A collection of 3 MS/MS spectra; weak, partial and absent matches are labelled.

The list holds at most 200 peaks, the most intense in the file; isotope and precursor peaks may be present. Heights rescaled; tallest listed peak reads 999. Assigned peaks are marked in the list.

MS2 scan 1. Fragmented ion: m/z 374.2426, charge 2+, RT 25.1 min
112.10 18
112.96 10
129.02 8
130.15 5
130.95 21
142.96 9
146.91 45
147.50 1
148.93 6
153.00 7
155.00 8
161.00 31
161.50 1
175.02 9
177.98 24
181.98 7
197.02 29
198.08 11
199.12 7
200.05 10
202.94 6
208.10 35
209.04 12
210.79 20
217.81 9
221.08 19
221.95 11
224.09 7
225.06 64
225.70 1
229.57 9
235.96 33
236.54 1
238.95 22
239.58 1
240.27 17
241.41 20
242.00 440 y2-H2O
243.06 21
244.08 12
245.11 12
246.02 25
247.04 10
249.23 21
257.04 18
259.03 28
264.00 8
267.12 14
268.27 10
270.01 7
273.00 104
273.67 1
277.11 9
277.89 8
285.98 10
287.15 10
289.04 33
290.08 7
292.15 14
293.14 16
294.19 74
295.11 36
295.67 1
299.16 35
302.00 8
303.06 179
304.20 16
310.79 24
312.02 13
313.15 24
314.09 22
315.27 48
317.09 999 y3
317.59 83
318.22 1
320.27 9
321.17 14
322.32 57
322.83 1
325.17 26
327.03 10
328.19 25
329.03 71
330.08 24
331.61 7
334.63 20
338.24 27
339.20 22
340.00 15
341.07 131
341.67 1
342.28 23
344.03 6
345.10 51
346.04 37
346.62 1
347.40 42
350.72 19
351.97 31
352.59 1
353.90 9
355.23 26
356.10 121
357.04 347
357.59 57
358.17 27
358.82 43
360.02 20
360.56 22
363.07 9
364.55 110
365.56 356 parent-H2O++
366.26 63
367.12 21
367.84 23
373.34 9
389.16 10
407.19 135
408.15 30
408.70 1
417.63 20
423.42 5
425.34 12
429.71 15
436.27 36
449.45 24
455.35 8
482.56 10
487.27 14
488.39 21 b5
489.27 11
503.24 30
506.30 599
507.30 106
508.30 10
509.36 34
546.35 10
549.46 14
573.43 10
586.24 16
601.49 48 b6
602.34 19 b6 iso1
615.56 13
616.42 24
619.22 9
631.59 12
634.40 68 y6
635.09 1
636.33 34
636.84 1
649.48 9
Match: LFAVGIK
Confidence: 20%
Also possible: LKSGKSK - 15%; KLSGKSK - 15%
Precursor neutral mass: 746.471 Da

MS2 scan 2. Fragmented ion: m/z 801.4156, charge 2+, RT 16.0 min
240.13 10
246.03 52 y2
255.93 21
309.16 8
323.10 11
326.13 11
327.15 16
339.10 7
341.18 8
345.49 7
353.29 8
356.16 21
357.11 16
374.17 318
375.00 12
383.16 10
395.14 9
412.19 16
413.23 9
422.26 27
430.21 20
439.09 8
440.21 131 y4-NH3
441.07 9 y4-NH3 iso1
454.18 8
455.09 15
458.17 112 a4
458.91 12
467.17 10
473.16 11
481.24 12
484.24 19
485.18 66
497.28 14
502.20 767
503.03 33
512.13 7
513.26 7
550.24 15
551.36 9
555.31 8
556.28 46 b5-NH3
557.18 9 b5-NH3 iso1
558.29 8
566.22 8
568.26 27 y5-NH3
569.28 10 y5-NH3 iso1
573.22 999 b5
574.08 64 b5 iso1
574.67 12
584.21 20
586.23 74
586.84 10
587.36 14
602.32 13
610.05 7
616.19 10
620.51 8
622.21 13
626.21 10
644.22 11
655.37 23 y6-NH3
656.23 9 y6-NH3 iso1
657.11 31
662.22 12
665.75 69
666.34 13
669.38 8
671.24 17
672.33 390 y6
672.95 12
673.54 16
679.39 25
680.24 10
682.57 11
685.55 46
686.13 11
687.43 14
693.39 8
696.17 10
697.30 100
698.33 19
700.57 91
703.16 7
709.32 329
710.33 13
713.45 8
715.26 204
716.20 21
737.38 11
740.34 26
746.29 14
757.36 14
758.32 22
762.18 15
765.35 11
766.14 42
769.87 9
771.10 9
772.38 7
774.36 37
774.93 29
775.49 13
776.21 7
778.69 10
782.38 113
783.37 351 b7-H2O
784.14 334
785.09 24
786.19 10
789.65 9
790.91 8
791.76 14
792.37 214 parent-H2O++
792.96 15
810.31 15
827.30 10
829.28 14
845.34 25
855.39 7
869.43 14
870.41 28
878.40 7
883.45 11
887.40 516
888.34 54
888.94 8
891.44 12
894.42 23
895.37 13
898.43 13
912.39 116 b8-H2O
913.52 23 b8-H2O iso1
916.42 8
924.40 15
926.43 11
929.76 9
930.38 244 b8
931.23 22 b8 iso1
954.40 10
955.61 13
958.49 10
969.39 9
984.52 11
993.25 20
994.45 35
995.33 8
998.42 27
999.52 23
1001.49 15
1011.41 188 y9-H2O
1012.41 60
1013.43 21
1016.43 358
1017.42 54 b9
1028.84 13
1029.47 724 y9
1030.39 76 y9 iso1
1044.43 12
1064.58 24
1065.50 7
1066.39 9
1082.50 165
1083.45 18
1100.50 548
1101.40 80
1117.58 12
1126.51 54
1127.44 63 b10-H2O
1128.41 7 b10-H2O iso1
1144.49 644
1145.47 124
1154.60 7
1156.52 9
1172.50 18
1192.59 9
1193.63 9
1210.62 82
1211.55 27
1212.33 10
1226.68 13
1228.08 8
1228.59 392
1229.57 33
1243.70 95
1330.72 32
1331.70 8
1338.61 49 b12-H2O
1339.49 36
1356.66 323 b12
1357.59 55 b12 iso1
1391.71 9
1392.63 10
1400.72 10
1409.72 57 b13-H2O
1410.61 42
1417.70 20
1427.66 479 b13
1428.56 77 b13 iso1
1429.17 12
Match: IDEKSLDESKNPAR
Confidence: 70%
Precursor neutral mass: 1600.817 Da

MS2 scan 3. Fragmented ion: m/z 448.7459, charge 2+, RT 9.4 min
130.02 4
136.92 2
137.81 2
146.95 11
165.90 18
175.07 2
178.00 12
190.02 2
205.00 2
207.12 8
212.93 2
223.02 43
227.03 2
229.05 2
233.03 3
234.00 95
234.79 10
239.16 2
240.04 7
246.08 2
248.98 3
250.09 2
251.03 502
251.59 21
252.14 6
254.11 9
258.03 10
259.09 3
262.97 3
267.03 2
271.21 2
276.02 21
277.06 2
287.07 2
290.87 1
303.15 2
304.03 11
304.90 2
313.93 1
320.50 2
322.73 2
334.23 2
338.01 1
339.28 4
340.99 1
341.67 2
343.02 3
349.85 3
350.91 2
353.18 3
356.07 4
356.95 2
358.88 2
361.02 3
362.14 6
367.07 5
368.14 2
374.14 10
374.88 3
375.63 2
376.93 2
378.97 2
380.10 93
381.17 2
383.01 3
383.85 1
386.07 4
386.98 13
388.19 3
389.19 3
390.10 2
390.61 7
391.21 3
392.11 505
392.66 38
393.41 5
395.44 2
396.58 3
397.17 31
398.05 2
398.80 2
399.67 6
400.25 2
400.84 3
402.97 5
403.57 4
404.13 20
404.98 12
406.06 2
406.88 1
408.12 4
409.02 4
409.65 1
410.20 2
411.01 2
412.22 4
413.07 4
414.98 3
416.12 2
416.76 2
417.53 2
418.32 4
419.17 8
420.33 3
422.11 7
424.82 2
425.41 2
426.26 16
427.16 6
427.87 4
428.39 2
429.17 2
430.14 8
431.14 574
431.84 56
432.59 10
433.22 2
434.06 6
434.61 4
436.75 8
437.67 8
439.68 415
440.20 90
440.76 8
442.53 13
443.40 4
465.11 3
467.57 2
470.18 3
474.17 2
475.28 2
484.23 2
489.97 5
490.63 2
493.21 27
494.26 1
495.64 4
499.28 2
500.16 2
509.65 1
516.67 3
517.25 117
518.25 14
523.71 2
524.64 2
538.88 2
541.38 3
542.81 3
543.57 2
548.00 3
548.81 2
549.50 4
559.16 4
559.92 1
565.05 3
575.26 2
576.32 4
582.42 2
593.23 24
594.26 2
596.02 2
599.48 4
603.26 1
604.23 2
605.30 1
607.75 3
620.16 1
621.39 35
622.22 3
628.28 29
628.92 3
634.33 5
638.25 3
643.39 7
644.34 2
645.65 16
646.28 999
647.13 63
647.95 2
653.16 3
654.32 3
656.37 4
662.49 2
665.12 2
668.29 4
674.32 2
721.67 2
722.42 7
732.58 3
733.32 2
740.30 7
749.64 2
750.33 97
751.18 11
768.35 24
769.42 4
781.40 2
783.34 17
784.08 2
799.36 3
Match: no peptide assigned
Precursor neutral mass: 895.477 Da

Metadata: Sample origin: Homo sapiens. Protease for the digest: trypsin. Instrument used: LTQ Orbitrap Velos. MS2 resolution: low (0.5 m/z tolerance).